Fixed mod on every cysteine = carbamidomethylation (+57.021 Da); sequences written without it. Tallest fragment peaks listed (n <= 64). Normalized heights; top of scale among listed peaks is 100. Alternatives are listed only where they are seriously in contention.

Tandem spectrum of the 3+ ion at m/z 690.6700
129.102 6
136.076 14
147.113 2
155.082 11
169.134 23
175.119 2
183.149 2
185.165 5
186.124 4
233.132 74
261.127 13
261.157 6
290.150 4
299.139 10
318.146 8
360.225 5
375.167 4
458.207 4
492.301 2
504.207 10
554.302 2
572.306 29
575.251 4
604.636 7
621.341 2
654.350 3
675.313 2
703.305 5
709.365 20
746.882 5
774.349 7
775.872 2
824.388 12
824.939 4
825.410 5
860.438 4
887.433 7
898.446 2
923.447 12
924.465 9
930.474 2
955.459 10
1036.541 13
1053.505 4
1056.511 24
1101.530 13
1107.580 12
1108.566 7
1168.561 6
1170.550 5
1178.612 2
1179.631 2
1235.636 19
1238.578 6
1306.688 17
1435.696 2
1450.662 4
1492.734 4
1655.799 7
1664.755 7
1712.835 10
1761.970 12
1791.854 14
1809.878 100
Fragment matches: 147.113: y1; 261.157: y2; 360.225: y3; 572.306: y5; 709.365: y6; 824.388: y7; 923.447: y8; 1036.541: y9; 1107.580: y10; 554.302: y10^2+; 1178.612: y11; 1235.636: y12; 1306.688: y13; 1435.696: y14; 1492.734: y15; 746.882: y15^2+; 1655.799: y16; 1712.835: y17; 261.127: b2; 1809.878: b18; 129.102: y1-H2O; 1791.854: b18-H2O; 233.132: a2; 155.082: int(PG); 318.146: int(PGY); 375.167: int(PGYG); 504.207: int(PGYGE); 575.251: int(PGYGEA); 136.076: Imm-Y
Potential peptides:
#1 M[Oxidation]LPGYGEAGAALVDHPDVNK (prob. 98%)
Modified residues: oxidation on M1 | Theoretical neutral mass: 2068.9888 Da | Precursor mass error: -0.3 ppm | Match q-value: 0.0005 | Peptide ends: one end was not made by the enzyme | Stretches of unproven order: M1-L2, P16-D17

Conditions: The study covers Spodoptera frugiperda and Trichoplusia ni. Sample details: strain: High Five; material: cells; extract: tryptic peptides, high pH reversed-phase prefractionated; method: MaxQuant Andromeda peak list, HCD FTMS. The digesting enzyme was trypsin. Processing: isotope clusters collapsed and converted to charge 1; other peaks left as measured.